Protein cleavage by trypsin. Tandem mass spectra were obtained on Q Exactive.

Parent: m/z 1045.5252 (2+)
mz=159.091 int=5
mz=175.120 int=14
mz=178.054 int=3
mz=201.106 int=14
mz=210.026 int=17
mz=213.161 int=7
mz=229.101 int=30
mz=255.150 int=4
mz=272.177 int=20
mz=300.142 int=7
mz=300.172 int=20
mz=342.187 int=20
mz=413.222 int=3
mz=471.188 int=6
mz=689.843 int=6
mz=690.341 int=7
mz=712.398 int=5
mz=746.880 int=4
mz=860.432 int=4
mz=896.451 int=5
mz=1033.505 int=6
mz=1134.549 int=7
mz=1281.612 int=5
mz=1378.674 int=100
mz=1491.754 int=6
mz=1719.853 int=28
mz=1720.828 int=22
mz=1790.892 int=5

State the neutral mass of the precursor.
2089.036 Da. Working: subtract the proton mass 1.00728 from the m/z, then multiply by 2.

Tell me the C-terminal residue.
Residue: arginine (R).

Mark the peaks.
175.120 -> y1, 1033.505 -> y8, 1134.549 -> y9, 1281.612 -> y10, 1378.674 -> y11, 689.843 -> y11²⁺, 1491.754 -> y12, 1719.853 -> y14, 860.432 -> y14²⁺, 1790.892 -> y15, 300.172 -> b2, 712.398 -> b6, 272.177 -> a2, 201.106 -> internal-PM-CO, 229.101 -> internal-PM, 300.142 -> internal-APM, 342.187 -> internal-PML, 413.222 -> internal-LAPM, 159.091 -> imm W, 690.341 -> y11²⁺+i

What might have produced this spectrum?
1. WLAPMLPFTTEEAWLER	0.99

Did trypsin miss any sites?
None present.

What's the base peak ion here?
The peak at m/z 1378.674 is y11: the last 11 residues (PFTTEEAWLER), charge 1+.

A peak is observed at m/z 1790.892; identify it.
It is y15 at m/z 1790.892: the last 15 residues (APMLPFTTEEAWLER), charge 1+.